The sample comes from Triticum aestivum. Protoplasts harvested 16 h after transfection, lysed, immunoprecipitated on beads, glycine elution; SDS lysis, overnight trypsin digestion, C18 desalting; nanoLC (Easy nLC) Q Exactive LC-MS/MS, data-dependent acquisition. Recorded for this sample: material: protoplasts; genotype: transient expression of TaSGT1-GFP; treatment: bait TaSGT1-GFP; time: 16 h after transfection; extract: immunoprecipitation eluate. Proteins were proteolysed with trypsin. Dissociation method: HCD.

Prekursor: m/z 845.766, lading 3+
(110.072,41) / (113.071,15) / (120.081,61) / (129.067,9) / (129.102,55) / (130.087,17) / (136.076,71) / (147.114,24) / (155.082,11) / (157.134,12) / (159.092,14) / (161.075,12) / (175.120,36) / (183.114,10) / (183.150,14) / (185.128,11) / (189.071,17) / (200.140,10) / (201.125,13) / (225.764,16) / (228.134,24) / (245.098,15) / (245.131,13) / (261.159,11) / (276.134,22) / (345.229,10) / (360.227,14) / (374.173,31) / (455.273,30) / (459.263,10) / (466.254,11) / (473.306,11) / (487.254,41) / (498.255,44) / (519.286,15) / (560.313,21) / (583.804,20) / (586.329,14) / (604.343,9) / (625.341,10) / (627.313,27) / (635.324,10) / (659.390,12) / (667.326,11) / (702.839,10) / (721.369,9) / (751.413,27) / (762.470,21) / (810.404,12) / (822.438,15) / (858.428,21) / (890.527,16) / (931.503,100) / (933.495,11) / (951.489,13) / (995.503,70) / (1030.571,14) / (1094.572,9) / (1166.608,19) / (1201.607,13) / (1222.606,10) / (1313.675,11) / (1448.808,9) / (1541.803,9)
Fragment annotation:
120.081 → imm. F
157.134 → a(2)
175.120 → y(1)
185.128 → b(2)
345.229 → y(3)
455.273 → b(4)
466.254 → y(9)-CH4SO²⁺
498.255 → y(9)²⁺
519.286 → b(9)²⁺
583.804 → b(10)²⁺
586.329 → y(6)-H2O
604.343 → y(6)
721.369 → b(12)²⁺
751.413 → y(7)
762.470 → b(7)
890.527 → b(8)
931.503 → y(9)-CH4SO
995.503 → y(9)
1030.571 → y(10)-CH4SO
1094.572 → y(10)
1166.608 → b(10)
1313.675 → b(11)
Proposed peptides:
1) LANRPPIQM[Oxidation]EFQVPM[Oxidation]FTASGLR (prob. 99%)
Modifications: oxidation on M9 and oxidation on M15
Elemental formula: C112H179N31O32S2
Monoisotopic mass: 2534.2774 Da
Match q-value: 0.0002
Residues whose order the peaks leave open: L1-A2, N3-R4, P5-I7, P14-M15, T17-S19, G20-L21